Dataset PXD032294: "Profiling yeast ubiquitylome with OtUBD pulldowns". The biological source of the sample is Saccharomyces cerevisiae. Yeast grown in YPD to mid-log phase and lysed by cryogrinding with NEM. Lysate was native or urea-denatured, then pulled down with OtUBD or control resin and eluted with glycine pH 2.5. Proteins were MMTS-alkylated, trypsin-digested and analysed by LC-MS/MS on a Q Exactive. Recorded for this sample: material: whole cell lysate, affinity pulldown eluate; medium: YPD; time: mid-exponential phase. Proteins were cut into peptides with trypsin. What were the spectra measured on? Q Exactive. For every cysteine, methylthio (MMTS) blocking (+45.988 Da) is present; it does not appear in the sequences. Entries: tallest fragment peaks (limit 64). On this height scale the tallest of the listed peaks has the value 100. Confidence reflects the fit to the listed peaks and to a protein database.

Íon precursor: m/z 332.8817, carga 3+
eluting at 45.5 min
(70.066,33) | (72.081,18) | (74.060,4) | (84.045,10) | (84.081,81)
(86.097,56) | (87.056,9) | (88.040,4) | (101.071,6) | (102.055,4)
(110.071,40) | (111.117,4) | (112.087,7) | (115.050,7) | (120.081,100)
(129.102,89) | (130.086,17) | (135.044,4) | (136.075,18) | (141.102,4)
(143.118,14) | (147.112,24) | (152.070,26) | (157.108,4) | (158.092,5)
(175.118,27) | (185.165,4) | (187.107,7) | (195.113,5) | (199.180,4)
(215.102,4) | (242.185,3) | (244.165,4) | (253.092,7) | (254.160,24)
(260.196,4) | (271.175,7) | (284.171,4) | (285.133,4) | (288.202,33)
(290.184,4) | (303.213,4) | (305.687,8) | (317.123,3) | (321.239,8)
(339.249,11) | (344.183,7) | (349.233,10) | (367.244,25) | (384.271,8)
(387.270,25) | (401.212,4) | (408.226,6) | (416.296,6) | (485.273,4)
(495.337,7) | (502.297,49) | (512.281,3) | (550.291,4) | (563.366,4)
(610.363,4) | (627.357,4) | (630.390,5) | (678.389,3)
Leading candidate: RPLKDVLR (99%)
Formula: C44H81N15O11 | Monoisotopic mass: 995.6240 Da | Bonds covered: 6 of 7 | Protein match: Anthranilate synthase component 1 (TRP2, P00899) | Species: Saccharomyces cerevisiae | Observed mass: 995.623 Da
Annotation: 70.066 = P immonium; 72.081 = V immonium; 84.081 = K-NH3 immonium; 86.097 = L/I immonium; 88.040 = D immonium; 112.087 = R-NH3 immonium; 157.108 = y1-H2O; 158.092 = y1-NH3; 175.118 = y1; 254.160 = b2; 271.175 = y2-NH3; 288.202 = y2; 305.687 = b5^2; 339.249 = a3; 349.233 = b3-H2O; 367.244 = b3; 387.270 = y3; 485.273 = y4-NH3; 495.337 = b4; 502.297 = y4; 610.363 = b5; 630.390 = y5